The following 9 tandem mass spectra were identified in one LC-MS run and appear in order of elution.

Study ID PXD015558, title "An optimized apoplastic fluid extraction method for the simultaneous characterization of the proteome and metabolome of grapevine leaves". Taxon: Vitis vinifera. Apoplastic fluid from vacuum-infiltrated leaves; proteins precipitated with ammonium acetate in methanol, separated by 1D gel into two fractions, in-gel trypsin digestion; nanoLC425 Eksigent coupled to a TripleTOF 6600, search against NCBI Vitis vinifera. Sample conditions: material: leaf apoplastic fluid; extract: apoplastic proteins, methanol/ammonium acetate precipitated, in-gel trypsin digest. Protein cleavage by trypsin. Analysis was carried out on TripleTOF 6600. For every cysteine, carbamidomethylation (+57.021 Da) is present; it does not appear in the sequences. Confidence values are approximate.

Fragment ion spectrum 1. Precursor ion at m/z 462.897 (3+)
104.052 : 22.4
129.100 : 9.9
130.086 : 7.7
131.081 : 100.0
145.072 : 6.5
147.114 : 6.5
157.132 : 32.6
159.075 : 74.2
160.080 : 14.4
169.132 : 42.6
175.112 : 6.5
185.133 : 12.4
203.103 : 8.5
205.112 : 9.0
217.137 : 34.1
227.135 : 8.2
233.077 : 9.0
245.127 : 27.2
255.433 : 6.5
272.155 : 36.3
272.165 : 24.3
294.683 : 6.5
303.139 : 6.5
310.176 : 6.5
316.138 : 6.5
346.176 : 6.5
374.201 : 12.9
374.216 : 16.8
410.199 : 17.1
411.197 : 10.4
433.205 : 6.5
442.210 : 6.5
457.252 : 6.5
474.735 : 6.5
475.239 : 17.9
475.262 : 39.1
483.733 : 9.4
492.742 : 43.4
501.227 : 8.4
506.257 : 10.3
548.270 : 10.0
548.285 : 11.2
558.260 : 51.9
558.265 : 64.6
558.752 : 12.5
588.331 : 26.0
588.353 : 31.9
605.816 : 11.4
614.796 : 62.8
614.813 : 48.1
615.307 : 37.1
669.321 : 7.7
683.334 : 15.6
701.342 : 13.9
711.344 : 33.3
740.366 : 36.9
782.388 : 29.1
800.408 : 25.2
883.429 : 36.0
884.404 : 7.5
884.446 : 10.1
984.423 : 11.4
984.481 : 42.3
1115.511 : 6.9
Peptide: SALMTTAYHTYK (99%)
Mods: none; Bond coverage: 9 of 11; Residues whose order the peaks leave open: S1-A2, H9-T10
Ions assigned:
147.114: y1
310.176: y2
548.285: y4
711.344: y5
782.388: y6
883.429: y7
442.210: y7(2+)
984.481: y8
492.742: y8(2+)
1115.511: y9
558.265: y9(2+)
614.813: y10(2+)
159.075: b2
272.165: b3
129.100: y1-H2O
130.086: y1-NH3
433.205: y7-H2O(2+)
483.733: y8-H2O(2+)
605.816: y10-H2O(2+)
131.081: a2
175.112: TT-CO internal
203.103: TT internal
217.137: LM-CO internal
245.127: LM internal
346.176: LMT internal
104.052: imm M
160.080: b2 M+1
615.307: y10(2+) M+1
884.446: y7 M+1

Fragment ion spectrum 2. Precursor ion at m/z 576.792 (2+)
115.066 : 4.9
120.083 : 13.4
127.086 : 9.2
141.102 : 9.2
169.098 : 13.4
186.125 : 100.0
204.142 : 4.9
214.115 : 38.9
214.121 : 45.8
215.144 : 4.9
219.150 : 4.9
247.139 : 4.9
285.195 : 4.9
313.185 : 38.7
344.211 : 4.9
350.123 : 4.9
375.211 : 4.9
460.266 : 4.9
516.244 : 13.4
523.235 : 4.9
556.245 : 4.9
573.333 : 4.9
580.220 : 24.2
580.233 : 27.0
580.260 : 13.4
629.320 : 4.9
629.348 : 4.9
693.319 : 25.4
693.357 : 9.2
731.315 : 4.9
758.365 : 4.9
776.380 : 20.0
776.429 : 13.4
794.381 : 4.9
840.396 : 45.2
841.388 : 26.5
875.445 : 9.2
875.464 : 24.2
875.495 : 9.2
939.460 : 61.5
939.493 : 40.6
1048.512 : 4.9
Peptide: NVVFLGDGM(ox)GK (99%)
Mods: oxidation on M9; Bond coverage: 6 of 10; Residues whose order the peaks leave open: N1-V2, D7-M9, G10-K11
Ions assigned:
204.142: y2
523.235: y5
580.233: y6
693.319: y7
840.396: y8
939.460: y9
214.121: b2
313.185: b3
460.266: b4
573.333: b5
516.244: y6-CH4SO
629.320: y7-CH4SO
875.464: y9-CH4SO
186.125: a2
285.195: a3
120.083: imm F
841.388: y8 M+1

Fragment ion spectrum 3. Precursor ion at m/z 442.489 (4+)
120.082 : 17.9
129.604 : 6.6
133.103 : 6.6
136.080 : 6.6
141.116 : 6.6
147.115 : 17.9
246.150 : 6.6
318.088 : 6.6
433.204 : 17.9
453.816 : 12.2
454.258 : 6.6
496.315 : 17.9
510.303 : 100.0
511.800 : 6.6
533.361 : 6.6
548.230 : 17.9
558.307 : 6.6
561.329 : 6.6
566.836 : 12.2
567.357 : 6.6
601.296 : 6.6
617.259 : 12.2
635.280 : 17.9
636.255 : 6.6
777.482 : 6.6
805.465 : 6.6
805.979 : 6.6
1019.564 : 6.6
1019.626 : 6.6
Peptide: KYRLPFTLLSDDGNK (99%)
Mods: none; Bond coverage: 7 of 14; Residues whose order the peaks leave open: K1-L4, P5-F6, T7-L8, D12-N14
Ions assigned:
147.115: y1
433.204: y4
548.230: y5
635.280: y6
561.329: b4
805.465: b6
1019.626: b8
510.303: b8(2+)
566.836: b9(2+)
617.259: y6-H2O
533.361: a4
777.482: a6
318.088: SDD internal
120.082: imm F

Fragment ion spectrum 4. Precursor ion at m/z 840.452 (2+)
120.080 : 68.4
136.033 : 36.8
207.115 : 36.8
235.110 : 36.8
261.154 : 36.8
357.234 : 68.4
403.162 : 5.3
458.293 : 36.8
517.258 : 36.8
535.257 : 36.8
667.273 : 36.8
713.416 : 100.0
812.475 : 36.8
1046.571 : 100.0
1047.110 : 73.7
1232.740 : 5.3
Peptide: YAVNSVSFVPASTPLK (90%)
Mods: none; Bond coverage: 7 of 15; Residues whose order the peaks leave open: Y1-A2, V3-S5, S7-F8, P10-S12, P14-K16
Ions assigned:
357.234: y3
458.293: y4
713.416: y7
812.475: y8
1046.571: y10
235.110: b2
535.257: b5
517.258: b5-H2O
207.115: a2
120.080: imm F

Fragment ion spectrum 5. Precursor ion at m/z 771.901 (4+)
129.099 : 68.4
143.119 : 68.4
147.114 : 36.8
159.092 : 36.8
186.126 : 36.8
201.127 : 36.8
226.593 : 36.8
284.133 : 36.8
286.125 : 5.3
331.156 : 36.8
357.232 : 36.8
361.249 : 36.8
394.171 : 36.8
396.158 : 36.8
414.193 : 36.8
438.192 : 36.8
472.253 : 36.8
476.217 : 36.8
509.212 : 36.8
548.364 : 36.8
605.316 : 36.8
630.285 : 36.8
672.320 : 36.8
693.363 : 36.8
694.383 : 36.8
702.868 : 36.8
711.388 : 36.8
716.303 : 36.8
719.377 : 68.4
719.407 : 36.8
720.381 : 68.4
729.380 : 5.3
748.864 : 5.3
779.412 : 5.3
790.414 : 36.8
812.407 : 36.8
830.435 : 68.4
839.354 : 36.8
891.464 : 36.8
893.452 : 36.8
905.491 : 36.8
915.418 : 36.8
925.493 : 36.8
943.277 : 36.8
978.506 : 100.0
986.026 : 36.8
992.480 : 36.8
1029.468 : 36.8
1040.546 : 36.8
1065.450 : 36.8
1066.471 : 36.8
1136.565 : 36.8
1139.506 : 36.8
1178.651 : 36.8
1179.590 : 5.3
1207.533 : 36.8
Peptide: TSKDPISTLATSGAGKYDLTVSTAGDSVTLK (90%)
Mods: none; Bond coverage: 12 of 30; Residues whose order the peaks leave open: T1-K3, D4-S7, A10-G15, K16-L19, T20-V21, G25-V28, T29-L30
Ions assigned:
147.114: y1
361.249: y3
719.407: y7
790.414: y8
891.464: y9
978.506: y10
1178.651: y12
159.092: b3(2+)
729.380: b7
830.435: b8
472.253: b9(2+)
694.383: b15(2+)
414.193: b4-H2O
711.388: b7-H2O
812.407: b8-H2O
925.493: b9-H2O

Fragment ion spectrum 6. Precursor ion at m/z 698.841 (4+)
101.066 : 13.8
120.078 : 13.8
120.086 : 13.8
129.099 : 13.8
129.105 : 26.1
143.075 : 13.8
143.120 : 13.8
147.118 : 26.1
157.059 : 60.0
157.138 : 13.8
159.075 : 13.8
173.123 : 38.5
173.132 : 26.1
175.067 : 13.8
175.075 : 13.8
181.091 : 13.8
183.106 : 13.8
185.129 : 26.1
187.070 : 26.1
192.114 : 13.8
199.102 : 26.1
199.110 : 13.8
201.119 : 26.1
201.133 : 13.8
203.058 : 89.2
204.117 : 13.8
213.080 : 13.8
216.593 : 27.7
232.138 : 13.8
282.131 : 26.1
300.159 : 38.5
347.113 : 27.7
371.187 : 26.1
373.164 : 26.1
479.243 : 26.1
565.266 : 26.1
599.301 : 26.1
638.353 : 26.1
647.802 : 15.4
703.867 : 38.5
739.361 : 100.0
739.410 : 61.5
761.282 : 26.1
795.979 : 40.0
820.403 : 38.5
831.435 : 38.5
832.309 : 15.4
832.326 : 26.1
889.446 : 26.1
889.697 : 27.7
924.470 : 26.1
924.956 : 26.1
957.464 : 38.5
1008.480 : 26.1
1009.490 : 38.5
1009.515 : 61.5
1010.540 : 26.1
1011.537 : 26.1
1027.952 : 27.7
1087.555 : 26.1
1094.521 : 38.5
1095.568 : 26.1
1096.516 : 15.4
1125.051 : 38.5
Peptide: SDSGPTTDALADALAIAQHHDAVTGTEK (90%)
Mods: none; Bond coverage: 11 of 27; Residues whose order the peaks leave open: S1-G4, P5-D8, A11-D12, A13-L14, I16-Q18, D21-E27
Ions assigned:
147.118: y1
820.403: y8
957.464: y9
479.243: y9(2+)
1094.521: y10
703.867: y13(2+)
739.361: y14(2+)
831.435: y16(2+)
924.470: y18(2+)
347.113: b4
761.282: b8
832.326: b9
129.099: y1-H2O
175.075: a2
300.159: PTT internal
371.187: DALA internal
599.301: PTTDAL internal

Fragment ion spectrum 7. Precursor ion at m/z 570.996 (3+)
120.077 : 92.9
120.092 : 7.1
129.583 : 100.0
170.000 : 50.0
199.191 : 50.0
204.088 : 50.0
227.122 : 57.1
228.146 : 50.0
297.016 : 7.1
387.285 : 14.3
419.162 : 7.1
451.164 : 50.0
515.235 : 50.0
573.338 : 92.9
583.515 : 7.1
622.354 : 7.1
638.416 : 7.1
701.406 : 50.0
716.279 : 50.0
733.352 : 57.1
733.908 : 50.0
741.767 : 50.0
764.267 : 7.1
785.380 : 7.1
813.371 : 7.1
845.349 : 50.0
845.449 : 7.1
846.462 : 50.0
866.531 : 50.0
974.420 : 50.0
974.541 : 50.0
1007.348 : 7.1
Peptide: LLAGLLGVESGQDAVIR (90%)
Mods: none; Bond coverage: 6 of 16; Residues whose order the peaks leave open: L1-L5, L6-G7, V8-E9, S10-G11, D13-A14, V15-R17
Ions assigned:
387.285: y3
573.338: y5
701.406: y6
845.449: y8
622.354: y12(2+)
638.416: b7
866.531: b9
733.908: y15-H2O(2+)

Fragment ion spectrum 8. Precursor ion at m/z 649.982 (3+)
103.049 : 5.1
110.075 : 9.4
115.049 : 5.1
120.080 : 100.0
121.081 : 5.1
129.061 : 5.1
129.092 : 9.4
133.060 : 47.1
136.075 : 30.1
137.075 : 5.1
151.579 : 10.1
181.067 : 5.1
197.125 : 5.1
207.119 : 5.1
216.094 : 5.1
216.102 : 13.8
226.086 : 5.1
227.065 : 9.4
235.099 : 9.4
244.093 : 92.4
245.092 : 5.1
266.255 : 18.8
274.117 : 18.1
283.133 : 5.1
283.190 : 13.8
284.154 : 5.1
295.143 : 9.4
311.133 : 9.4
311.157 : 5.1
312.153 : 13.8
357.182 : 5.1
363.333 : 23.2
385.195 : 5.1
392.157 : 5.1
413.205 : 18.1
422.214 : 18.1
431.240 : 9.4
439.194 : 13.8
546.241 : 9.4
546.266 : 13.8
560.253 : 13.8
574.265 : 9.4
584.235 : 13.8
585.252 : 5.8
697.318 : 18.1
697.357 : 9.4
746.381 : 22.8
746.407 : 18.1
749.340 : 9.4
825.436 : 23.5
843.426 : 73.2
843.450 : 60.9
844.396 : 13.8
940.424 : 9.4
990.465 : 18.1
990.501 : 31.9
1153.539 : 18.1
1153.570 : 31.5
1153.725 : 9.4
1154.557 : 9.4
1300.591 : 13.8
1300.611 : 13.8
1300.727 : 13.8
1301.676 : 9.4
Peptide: DQIGSFFYFPSLDFHK (99%)
Mods: none; Bond coverage: 9 of 15; Residues whose order the peaks leave open: D1-Q2, G4-F6, S11-L12, F14-K16
Ions assigned:
431.240: y3
546.266: y4
746.381: y6
843.426: y7
422.214: y7(2+)
990.501: y8
1153.570: y9
1300.611: y10
244.093: b2
357.182: b3
825.436: y7-H2O
413.205: y7-H2O(2+)
844.396: y14-NH3(2+)
226.086: b2-H2O
227.065: b2-NH3
940.424: b8-H2O
216.094: a2
295.143: FF internal
439.194: GSFF internal
120.080: imm F
136.075: imm Y
121.081: imm F M+1
1154.557: y9 M+1

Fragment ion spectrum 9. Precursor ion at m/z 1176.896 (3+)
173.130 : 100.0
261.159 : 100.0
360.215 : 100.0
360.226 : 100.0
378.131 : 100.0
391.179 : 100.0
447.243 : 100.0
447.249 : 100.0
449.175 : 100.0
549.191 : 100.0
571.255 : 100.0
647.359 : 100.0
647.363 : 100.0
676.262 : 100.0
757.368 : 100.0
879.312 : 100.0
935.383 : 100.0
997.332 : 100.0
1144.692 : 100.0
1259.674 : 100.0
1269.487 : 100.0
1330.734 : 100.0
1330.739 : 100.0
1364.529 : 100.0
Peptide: ICWSDGCFGADILAAFDDAIADGVDIISISVGGK (90%)
Mods: only the fixed ones; Bond coverage: 9 of 33; Organism: Vitis vinifera; Residues whose order the peaks leave open: I1-C7, F8-D11, I12-I20, G23-I27, S28-I29, G32-K34
Ions assigned:
261.159: y3
360.226: y4
447.249: y5
647.363: y7
1144.692: y12
1259.674: y13
1330.734: y14
879.312: b7
1269.487: b11
1364.529: b12-H2O
378.131: FDD internal
449.175: AFDD internal